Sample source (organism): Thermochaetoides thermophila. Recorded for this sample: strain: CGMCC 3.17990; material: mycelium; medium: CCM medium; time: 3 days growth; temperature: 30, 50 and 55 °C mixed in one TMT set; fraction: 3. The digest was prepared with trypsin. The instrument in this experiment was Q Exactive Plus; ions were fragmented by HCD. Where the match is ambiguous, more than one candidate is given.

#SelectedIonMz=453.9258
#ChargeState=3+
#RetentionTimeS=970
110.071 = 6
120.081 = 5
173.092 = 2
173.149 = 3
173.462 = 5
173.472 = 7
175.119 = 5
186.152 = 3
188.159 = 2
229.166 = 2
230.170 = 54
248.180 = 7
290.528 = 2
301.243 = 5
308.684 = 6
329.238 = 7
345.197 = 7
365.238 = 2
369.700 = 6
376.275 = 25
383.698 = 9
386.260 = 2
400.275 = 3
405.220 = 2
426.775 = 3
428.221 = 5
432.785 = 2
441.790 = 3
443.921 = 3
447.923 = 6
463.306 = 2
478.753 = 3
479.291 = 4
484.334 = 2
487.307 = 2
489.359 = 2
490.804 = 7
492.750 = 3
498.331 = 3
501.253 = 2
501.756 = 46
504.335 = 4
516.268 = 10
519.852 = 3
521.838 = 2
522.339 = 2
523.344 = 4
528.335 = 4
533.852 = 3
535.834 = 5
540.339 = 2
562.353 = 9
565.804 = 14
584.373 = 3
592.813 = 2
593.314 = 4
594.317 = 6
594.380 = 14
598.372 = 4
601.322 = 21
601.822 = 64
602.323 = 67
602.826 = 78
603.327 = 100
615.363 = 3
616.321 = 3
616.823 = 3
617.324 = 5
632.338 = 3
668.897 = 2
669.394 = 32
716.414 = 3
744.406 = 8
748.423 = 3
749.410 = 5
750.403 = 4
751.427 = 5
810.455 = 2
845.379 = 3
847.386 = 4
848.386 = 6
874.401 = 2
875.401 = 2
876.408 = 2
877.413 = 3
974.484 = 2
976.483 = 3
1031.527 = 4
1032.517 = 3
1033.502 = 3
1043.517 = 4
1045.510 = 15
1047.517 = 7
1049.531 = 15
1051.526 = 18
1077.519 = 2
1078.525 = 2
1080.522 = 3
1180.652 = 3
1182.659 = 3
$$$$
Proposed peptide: (+229.16)-VAQSEAFK(+229.16) + a sodium ion in place of a proton (+21.982 Da) (site open)
Confidence: tentative, 40%
Ions assigned: 230.170 tag ion | 376.275 y1 | 594.380 y3 | 516.268 y7^2 | 329.238 b1 | 447.923 parent-H2O^3 | 120.081 F immonium | 301.243 a1 | 528.335 b3 | 523.344 y2 | 1031.527 y7 | 400.275 b2 | 615.363 b4